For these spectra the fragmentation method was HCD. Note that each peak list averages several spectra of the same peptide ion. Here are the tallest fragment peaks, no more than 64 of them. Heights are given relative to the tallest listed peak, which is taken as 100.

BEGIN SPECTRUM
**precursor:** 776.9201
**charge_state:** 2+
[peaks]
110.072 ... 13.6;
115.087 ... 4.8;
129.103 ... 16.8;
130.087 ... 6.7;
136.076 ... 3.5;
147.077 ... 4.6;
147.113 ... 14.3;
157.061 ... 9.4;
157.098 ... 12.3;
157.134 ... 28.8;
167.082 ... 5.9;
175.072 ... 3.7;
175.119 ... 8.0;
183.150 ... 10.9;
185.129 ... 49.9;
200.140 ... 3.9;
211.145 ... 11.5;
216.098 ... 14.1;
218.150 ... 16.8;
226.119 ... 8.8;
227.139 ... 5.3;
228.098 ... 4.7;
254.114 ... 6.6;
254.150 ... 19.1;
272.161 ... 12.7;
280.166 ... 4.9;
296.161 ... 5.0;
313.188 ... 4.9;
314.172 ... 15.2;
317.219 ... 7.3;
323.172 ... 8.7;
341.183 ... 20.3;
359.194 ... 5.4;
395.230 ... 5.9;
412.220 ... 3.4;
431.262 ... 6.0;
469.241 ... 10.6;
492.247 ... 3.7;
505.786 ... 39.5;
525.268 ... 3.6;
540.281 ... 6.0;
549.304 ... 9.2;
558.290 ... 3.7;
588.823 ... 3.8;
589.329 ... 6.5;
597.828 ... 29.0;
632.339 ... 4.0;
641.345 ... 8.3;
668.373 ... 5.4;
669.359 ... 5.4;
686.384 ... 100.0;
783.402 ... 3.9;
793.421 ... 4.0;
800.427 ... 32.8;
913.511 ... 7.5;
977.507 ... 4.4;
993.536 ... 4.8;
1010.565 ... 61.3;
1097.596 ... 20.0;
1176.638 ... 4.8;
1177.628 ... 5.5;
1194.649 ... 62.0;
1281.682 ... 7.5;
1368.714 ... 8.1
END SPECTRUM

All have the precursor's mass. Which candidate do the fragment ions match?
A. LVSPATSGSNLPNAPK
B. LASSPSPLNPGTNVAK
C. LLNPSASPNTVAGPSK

Result: B, LASSPSPLNPGTNVAK. b and y ion matches: 2 for A, 20 for B and 2 for C.

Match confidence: 99%
Explained peaks:
y1: 147.11
y2: 218.15
y3: 317.22
y4: 431.26
y6: 589.33
y7: 686.38
y8: 800.43
y9: 913.51
y10: 1010.57
y10++: 505.79
y11: 1097.60
y11++: 549.30
y12: 1194.65
y12++: 597.83
y13: 1281.68
y13++: 641.35
y14: 1368.71
b2: 185.13
b3: 272.16
b4: 359.19
y1-H2O: 129.10
y1-NH3: 130.09
y2-H2O: 200.14
y7-H2O: 668.37
y7-NH3: 669.36
y8-NH3: 783.40
y10-NH3: 993.54
y12-H2O: 1176.64
y12-NH3: 1177.63
y12-H2O++: 588.82
y13-H2O++: 632.34
b3-H2O: 254.15
b4-H2O: 341.18
b6-H2O: 525.27
a2: 157.13
internal SS-CO: 147.08
internal SS-H2O: 157.06
internal SS: 175.07
internal PL-CO: 183.15
internal PL: 211.15
internal TN: 216.10
internal PSPL: 395.23
internal SPLN: 412.22
internal PGTNV: 469.24
internal PGTNVA: 540.28